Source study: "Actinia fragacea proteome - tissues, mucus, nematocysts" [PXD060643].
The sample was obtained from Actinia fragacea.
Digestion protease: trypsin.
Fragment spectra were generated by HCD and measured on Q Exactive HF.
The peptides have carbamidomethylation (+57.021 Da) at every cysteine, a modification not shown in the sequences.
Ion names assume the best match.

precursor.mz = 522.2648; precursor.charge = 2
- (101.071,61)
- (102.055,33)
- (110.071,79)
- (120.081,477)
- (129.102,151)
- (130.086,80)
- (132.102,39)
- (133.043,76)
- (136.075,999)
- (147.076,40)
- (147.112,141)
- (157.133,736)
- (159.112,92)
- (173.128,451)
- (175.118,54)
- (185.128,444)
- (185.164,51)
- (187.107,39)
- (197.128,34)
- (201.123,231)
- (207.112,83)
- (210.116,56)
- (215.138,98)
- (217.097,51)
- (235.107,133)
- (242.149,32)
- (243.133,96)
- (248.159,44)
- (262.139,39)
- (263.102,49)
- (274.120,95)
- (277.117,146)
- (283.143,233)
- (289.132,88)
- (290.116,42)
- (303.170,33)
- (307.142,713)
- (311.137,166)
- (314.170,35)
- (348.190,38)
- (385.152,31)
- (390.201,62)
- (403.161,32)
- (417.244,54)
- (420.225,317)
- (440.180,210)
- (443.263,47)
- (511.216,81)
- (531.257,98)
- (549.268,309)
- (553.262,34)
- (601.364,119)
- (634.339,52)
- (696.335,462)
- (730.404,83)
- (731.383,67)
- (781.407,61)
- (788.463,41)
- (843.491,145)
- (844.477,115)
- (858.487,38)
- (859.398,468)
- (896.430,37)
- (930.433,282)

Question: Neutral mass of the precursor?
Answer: 1042.515 Da, from (m/z − 1.00728) × 2.

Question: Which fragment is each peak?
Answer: imm. Y (136.075), a(2) (157.133), y(2) (307.142), imm. F (120.081), y(6) (859.398), y(5) (696.335), b(2) (185.128), y(3) (420.225), y(4) (549.268), y(7) (930.433), int. YF-CO (283.143), int. YFE (440.180), int. YF (311.137), y(1)-H2O (129.102), int. FE (277.117), y(1) (147.112), int. AY (235.107), y(4)-H2O (531.257), int. EI-CO (215.138), int. EI (243.133), int. IC (274.120), y(2)-H2O (289.132), int. AY-CO (207.112), int. AYFE (511.216), y(1)-NH3 (130.086), imm. C(cam) (133.043), int. FEI (390.201), y(2)-NH3 (290.116), b(3) (348.190), int. YFEI (553.262), imm. E (102.055), int. EIC (403.161), int. EIC-H2O (385.152)

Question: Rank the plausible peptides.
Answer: LAYFEICK 0.99

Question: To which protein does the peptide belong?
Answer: Acidic mammalian chitinase-like (LOC116305530, A0A6P8IZG9, Actinia tenebrosa), residues 310 to 317 (shared; other genes: 1).

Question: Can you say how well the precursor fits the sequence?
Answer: The deviation from the calculated m/z of 522.2652 is -0.7 ppm.

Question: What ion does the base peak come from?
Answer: m/z 136.075: imm. Y, the immonium ion of tyrosine.

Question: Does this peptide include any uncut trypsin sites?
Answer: None present.